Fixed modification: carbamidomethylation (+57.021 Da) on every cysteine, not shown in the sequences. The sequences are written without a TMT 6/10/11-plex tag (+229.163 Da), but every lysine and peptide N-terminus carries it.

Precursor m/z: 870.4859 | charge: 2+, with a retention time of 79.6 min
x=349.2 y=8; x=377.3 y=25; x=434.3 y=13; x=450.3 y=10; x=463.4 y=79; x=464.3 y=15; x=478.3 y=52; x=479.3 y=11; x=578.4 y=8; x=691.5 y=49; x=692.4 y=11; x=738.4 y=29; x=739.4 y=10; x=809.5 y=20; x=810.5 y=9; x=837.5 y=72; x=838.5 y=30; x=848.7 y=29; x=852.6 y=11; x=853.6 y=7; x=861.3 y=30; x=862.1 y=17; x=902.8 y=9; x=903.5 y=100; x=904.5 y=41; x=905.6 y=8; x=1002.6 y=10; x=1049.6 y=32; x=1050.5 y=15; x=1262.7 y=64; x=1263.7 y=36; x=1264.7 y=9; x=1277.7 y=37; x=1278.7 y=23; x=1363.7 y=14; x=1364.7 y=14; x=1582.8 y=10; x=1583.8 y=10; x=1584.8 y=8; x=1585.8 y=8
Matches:
1. FTPYVPDLDSK (0.99)
Molecular formula: C76[13C]8H128N14[15N]2O23 | Monoisotopic mass: 1738.9547 Da | Share of listed intensity explained: 85% | Bonds covered: 8 of 10 | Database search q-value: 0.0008 | Precursor neutral mass: 1738.957 Da | Termini: one end was not made by the enzyme
Interpreted peaks:
x=349.2 y=8 "a1"; x=377.3 y=25 "b1"; x=434.3 y=13 "?"; x=450.3 y=10 "a2"; x=463.4 y=79 "y2"; x=464.3 y=15 "y2 13C"; x=478.3 y=52 "b2"; x=479.3 y=11 "b2 13C"; x=578.4 y=8 "y3"; x=691.5 y=49 "y4"; x=692.4 y=11 "y4 13C"; x=738.4 y=29 "b4"; x=739.4 y=10 "b4 13C"; x=809.5 y=20 "a5"; x=810.5 y=9 "?"; x=837.5 y=72 "b5"; x=838.5 y=30 "b5 13C"; x=848.7 y=29 "?"; x=852.6 y=11 "?"; x=853.6 y=7 "?"; x=861.3 y=30 "parent-H2O^2+"; x=862.1 y=17 "?"; x=902.8 y=9 "?"; x=903.5 y=100 "y6"; x=904.5 y=41 "y6 13C"; x=905.6 y=8 "?"; x=1002.6 y=10 "y7"; x=1049.6 y=32 "b7"; x=1050.5 y=15 "b7 13C"; x=1262.7 y=64 "y9"; x=1263.7 y=36 "y9 13C"; x=1264.7 y=9 "?"; x=1277.7 y=37 "b9"; x=1278.7 y=23 "b9 13C"; x=1363.7 y=14 "y10"; x=1364.7 y=14 "b10"; x=1582.8 y=10 "?"; x=1583.8 y=10 "?"; x=1584.8 y=8 "?"; x=1585.8 y=8 "?"

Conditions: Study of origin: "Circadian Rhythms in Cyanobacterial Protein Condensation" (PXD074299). The origin of the sample is Synechococcus elongatus PCC 7942 = FACHB-805. Digestion was done with trypsin. For these measurements the instrument was Orbitrap Fusion Lumos and fragmentation was done by CID. Fragment tolerance: 0.5 m/z.